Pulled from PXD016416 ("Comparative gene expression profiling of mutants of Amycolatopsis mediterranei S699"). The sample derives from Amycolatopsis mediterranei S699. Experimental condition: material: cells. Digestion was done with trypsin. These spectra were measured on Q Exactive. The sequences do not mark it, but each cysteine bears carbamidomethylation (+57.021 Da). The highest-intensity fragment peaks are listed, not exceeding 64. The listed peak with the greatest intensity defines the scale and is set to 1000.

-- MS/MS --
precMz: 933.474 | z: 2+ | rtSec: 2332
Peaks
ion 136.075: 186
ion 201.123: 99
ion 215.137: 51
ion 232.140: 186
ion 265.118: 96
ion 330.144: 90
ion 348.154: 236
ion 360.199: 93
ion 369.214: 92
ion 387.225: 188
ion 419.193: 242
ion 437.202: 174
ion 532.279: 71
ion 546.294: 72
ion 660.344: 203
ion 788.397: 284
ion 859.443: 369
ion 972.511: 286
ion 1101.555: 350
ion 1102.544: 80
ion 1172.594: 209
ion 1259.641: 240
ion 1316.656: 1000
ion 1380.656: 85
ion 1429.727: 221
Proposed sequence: YTTALGSAELAQNSVQGR
How sure: high
Next best: none
Chemical formula: C78H128N24O29; Calculated monoisotopic mass: 1864.9279 Da; Intensity explained: 90%; Bond coverage: 13 of 17; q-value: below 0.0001; Protein match: Phage shock protein A (RAM_32210, A0A9R0P280); Species: Amycolatopsis mediterranei; Precursor neutral mass: 1864.933 Da
Fragment assignments: Y immonium (136.08), y2 (232.14), b2 (265.12), b3-H2O (348.15), y3 (360.20), internal TTAL (387.23), b4-H2O (419.19), b4 (437.20), b5-H2O (532.28), y5 (546.29), y6 (660.34), y7 (788.40), y8 (859.44), y9 (972.51), y10 (1101.56), y11 (1172.59), y12 (1259.64), y13 (1316.66), y14 (1429.73)